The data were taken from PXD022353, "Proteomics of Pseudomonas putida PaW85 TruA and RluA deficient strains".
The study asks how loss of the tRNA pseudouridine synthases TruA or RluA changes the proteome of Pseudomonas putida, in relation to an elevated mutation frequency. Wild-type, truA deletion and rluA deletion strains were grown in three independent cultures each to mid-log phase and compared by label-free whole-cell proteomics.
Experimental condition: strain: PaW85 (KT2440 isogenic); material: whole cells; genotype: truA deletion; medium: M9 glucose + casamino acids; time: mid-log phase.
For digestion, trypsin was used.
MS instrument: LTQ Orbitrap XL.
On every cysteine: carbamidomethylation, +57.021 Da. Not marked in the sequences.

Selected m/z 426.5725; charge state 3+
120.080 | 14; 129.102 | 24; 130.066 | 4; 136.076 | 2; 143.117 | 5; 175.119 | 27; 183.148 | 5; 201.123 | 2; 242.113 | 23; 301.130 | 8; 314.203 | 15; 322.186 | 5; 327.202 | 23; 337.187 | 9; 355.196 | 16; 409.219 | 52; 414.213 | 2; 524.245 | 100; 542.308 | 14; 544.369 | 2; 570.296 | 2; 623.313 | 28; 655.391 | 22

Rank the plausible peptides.
LKGWGLVDSFR - 0.99

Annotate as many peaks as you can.
175.119: y1 | 322.186: y2 | 409.219: y3 | 524.245: y4 | 623.313: y5 | 542.308: b5 | 655.391: b6 | 301.130: internal GWG | 414.213: internal GWGL | 120.080: Imm-F

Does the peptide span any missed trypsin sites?
The sequence shows 1: after K2.